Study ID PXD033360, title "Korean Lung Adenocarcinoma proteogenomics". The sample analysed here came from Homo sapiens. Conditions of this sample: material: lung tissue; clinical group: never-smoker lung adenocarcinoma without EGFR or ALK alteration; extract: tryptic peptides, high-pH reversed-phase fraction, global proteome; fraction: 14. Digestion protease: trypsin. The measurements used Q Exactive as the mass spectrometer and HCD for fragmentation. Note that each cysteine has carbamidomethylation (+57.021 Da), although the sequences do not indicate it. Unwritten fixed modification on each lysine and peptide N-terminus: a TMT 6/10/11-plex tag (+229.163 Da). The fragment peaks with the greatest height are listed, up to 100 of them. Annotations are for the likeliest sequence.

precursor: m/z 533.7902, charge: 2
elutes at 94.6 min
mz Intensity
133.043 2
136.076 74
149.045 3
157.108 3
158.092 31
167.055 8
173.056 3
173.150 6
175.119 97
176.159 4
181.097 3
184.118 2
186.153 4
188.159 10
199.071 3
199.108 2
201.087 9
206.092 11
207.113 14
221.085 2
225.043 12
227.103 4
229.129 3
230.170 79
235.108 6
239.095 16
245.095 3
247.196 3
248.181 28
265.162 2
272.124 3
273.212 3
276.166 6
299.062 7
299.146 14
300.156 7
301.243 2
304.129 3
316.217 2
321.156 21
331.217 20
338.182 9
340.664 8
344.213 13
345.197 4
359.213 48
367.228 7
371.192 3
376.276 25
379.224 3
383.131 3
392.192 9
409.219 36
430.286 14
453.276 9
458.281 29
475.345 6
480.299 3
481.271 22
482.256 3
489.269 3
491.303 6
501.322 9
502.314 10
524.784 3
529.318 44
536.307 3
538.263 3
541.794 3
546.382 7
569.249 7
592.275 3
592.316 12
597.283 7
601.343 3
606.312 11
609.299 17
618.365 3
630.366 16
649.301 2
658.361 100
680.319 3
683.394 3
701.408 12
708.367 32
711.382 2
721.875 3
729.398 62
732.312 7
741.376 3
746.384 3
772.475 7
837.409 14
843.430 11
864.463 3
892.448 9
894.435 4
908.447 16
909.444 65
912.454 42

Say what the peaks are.
175.119 (y1) | 338.182 (y2) | 409.219 (y3) | 538.263 (y4) | 609.299 (y5) | 708.367 (y6) | 359.213 (b1) | 458.281 (b2) | 529.318 (b3) | 658.361 (b4) | 729.398 (b5) | 157.108 (y1-H2O) | 158.092 (y1-NH3) | 321.156 (y2-NH3) | 392.192 (y3-NH3) | 592.275 (y5-NH3) | 711.382 (b5-H2O) | 331.217 (a1) | 430.286 (a2) | 501.322 (a3) | 630.366 (a4) | 701.408 (a5) | 524.784 (p-H2O++) | 201.087 (AE internal) | 207.113 (AY-CO internal) | 235.108 (AY internal) | 272.124 (AEA internal) | 300.156 (VAE internal) | 371.192 (VAEA internal) | 136.076 (imm Y) | 230.170 (intact tag)

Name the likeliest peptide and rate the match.
EVAEAYR
Reliability: 0.99
Other candidates: none found

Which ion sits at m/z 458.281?
At m/z 458.281 the ion is b2, which denotes the first 2 residues (EV), charge 1+.